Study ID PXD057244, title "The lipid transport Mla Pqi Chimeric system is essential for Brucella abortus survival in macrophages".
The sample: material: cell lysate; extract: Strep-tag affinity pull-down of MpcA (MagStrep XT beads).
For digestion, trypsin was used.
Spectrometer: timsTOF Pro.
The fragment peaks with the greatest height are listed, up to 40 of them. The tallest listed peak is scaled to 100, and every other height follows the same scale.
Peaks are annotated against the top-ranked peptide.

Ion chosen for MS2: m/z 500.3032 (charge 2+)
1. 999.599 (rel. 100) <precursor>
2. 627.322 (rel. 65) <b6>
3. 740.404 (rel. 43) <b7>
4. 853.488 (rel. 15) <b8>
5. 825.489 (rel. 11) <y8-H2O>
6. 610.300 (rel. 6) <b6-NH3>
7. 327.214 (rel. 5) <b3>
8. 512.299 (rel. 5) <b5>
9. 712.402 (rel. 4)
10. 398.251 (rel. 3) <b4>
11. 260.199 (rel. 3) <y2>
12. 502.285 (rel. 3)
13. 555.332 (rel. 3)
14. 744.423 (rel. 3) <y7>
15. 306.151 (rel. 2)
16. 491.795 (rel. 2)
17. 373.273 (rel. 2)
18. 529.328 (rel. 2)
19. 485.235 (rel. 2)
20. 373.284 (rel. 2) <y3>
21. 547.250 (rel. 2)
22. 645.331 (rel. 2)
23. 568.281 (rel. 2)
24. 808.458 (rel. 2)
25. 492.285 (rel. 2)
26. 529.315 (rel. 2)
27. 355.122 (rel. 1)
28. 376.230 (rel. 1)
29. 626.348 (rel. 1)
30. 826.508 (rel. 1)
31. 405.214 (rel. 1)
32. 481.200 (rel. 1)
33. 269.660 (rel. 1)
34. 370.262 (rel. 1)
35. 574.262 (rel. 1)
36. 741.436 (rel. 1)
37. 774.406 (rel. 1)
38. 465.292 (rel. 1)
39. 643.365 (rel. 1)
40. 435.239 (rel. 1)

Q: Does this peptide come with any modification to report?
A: None to report.

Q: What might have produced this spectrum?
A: RVAANDLIK [0.99]

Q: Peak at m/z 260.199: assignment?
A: m/z: 260.199 | Ion: y2 | Description: the last 2 residues (IK), charge 1+

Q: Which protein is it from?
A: Large ribosomal subunit protein bL21 (rplU, Q8VW57), residues 13 to 21.

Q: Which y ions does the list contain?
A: y2, y3 and y7.